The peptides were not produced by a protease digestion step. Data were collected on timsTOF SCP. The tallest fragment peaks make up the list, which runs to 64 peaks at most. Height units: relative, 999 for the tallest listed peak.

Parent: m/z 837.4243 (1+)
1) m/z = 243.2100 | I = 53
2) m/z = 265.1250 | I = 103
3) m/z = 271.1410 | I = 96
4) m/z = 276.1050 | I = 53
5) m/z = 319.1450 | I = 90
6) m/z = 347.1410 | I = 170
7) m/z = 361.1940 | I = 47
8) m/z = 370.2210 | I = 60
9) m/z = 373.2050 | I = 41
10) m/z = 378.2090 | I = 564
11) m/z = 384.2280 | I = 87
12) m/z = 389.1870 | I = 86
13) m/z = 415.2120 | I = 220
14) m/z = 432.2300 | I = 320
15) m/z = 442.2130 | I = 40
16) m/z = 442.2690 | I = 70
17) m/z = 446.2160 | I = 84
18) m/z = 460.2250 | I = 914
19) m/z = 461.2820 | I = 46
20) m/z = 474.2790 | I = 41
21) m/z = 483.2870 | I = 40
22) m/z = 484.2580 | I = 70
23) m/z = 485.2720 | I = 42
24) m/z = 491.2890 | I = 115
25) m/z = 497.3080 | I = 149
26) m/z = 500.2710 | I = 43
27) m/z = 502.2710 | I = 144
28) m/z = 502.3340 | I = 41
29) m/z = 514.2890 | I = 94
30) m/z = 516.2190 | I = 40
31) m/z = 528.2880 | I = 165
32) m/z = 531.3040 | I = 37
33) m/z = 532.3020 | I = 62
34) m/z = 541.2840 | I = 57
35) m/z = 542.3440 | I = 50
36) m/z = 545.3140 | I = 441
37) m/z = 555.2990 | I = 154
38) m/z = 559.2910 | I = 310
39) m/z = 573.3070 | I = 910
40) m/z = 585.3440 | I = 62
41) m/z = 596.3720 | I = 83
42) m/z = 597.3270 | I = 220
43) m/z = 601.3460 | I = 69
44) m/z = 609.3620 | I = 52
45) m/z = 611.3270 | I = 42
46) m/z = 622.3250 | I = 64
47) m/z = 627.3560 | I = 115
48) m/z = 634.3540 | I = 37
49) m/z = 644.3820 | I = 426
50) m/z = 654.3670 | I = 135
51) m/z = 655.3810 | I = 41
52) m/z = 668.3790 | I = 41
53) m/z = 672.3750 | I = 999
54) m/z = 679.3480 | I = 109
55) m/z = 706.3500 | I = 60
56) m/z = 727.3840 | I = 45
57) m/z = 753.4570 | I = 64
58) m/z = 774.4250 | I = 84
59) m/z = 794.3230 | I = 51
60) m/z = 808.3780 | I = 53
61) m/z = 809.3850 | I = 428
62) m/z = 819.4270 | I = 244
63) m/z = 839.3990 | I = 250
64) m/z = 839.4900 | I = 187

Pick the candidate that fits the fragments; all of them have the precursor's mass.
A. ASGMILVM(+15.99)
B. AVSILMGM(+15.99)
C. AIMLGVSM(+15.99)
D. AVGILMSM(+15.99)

ASGMILVM(+15.99), choice A.

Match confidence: confident
Fragment matches: 265.1250 (y2) | 276.1050 (int. SGM) | 319.1450 (a4) | 347.1410 (b4) | 378.2090 (y3) | 389.1870 (int. SGMI) | 432.2300 (a5) | 442.2130 (b5-H2O) | 460.2250 (b5) | 491.2890 (y4) | 545.3140 (a6) | 555.2990 (b6-H2O) | 573.3070 (b6) | 622.3250 (y5) | 644.3820 (a7) | 654.3670 (b7-H2O) | 655.3810 (b7-H2O isotope) | 672.3750 (b7) | 679.3480 (y6) | 819.4270 (parent-H2O)